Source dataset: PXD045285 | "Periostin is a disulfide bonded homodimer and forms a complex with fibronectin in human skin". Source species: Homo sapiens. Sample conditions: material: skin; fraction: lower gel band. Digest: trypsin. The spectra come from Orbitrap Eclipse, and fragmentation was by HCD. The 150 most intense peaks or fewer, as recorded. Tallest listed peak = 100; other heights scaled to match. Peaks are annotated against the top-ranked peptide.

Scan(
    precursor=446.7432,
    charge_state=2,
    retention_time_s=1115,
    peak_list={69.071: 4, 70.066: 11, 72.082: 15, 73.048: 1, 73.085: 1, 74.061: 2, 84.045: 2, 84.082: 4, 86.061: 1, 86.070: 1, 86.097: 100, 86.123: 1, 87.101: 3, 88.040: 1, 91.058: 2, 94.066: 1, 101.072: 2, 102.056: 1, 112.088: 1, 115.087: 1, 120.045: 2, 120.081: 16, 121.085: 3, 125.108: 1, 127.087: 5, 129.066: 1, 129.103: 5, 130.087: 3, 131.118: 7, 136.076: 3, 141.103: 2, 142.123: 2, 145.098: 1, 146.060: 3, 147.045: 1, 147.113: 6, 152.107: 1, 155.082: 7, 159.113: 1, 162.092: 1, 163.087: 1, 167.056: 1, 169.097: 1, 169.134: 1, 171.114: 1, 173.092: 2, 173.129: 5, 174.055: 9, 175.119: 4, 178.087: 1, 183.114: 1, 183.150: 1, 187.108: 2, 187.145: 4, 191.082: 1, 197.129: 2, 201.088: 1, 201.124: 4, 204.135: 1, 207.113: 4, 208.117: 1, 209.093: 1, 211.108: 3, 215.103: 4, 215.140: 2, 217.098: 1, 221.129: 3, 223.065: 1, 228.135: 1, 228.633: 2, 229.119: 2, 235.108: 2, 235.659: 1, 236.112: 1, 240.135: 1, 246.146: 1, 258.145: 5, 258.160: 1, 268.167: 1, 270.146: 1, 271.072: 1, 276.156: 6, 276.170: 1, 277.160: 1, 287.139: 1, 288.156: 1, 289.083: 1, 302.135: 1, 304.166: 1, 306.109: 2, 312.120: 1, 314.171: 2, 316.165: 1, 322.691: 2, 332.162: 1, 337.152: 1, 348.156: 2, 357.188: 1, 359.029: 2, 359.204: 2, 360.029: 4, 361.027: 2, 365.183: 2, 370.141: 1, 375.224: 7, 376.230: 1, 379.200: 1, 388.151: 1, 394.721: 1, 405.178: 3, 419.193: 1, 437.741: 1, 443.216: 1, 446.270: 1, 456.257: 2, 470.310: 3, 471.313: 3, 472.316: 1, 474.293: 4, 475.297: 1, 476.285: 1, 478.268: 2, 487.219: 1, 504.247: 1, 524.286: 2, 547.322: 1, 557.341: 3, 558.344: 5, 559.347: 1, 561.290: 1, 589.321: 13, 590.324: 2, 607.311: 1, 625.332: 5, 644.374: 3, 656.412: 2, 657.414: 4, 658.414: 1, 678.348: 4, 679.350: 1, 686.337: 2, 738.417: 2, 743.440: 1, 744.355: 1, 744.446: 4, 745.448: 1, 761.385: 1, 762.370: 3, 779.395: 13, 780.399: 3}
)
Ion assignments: 147.113 -> y1, 365.183 -> y2, 478.268 -> y3, 607.311 -> y4, 678.348 -> y5, 779.395 -> y6, 215.140 -> b2, 129.103 -> y1-H2O, 130.087 -> y1-NH3, 348.156 -> y2-NH3, 761.385 -> y6-H2O, 762.370 -> y6-NH3, 197.129 -> b2-H2O, 268.167 -> b3-H2O, 187.145 -> a2, 437.741 -> p-H2O^2, 302.135 -> internal TAE, 314.171 -> internal AEI, 74.061 -> imm T, 84.045 -> imm E-H2O, 84.082 -> imm K-NH3, 86.097 -> imm L/I, 102.056 -> imm E, 87.101 -> imm L/I isotope, 679.350 -> y5 isotope, 780.399 -> y6 isotope
First choice: LTAEIW[+31.9898]K
Est. probability: 75%